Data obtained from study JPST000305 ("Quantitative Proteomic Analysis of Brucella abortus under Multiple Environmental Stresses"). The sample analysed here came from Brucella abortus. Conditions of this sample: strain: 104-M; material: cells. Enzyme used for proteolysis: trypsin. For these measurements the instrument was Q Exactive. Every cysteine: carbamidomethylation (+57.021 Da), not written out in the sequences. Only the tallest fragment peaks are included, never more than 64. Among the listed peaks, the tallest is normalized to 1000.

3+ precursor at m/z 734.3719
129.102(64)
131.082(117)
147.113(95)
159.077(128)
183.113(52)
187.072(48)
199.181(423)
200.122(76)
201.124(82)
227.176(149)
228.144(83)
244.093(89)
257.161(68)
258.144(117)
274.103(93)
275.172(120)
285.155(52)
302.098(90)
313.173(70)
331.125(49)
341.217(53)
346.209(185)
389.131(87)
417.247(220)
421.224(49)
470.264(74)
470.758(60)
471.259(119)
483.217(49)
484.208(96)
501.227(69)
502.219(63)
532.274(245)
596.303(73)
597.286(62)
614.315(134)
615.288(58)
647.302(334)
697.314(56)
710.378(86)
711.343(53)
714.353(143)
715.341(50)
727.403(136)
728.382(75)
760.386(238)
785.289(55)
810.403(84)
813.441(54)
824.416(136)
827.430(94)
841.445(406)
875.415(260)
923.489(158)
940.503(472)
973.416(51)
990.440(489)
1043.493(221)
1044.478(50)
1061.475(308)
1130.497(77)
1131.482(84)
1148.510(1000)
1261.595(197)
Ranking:
- IINESGLNVISADDLDDAAQK (99%)
Elemental formula: C92H153N25O37; Intensity explained: 81%; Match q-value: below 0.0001; Species: Brucella abortus; Measured neutral mass: 2200.094 Da; Order not shown by the fragments: S5-G6
Identified fragments: 1148.510 (y11), 990.440 (y9), 940.503 (b9), 199.181 (a2), 841.445 (b8), 647.302 (y6), 1061.475 (y10), 875.415 (y8), 532.274 (y5), 760.386 (y7), 417.247 (y4), 1261.595 (y12), 346.209 (y3), 923.489 (b9-NH3), 227.176 (b2), 727.403 (b7), 824.416 (b8-NH3), 614.315 (b6), 159.077 (internal SA), 275.172 (y2), 258.144 (y2-NH3), 131.082 (internal SA-CO), 147.113 (y1), 274.103 (internal ESG), 302.098 (internal ADD), 244.093 (internal NE), 389.131 (internal SADD), 710.378 (b7-NH3), 1131.482 (y11-NH3), 201.124 (internal IS), 1130.497 (y11-H2O), 470.264 (b4), 596.303 (b6-H2O), 257.161 (y2-H2O), 129.102 (y1-H2O), 597.286 (b6-NH3), 341.217 (b3), 285.155 (internal GLN), 183.113 (internal IS-H2O), 973.416 (y9-NH3), 331.125 (internal NES), 187.072 (internal AD)